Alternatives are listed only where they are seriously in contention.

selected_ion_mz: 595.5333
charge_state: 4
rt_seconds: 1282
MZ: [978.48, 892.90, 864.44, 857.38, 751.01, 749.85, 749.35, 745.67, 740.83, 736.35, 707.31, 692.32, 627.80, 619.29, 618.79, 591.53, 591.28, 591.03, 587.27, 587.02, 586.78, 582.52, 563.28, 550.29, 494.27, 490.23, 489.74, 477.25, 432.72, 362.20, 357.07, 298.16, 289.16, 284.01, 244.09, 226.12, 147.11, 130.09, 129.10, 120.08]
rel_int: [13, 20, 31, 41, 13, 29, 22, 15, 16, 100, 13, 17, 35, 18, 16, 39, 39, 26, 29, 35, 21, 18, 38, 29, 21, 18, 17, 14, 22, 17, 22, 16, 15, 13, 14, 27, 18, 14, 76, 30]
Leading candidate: KIN[+0.9840]HTASENEEFNKGESTSQK
Assignment confidence: 0.98
Elemental formula: C98H155N29O40
Calculated monoisotopic mass: 2378.0986 Da
Intensity explained: 81%
Bonds covered: 14 of 20
Organism: Homo sapiens
Neutral mass: 2378.104 Da
Residues whose order the peaks leave open: I2-H4, S7-E8, G15-E16, S17-T18, S19-Q20
Labelled peaks: 120.08 (immonium F), 129.10 (y1-H2O), 130.09 (y1-NH3), 147.11 (y1), 244.09 (internal EN), 289.16 (b5-H2O^2), 298.16 (b5^2), 362.20 (y3), 432.72 (y8^2), 477.25 (b4-NH3), 489.74 (y9^2), 490.23 (b9-NH3^2), 494.27 (b4), 550.29 (y5), 563.28 (y10^2), 591.03 (prec-H2O^4), 591.28 (prec-NH3^4), 591.53 (prec-NH3^4 isotope), 618.79 (y11-H2O^2), 619.29 (y11-NH3^2), 627.80 (y11^2), 692.32 (y12^2), 736.35 (y7), 740.83 (y13-NH3^2), 749.35 (y13^2), 749.85 (y13^2 isotope), 751.01 (y20^3), 857.38 (y15^2), 864.44 (y8), 892.90 (y16^2), 978.48 (y9)

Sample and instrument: The biological source of the sample is Homo sapiens. Proteolytic enzyme: trypsin. The fragmentation method was HCD.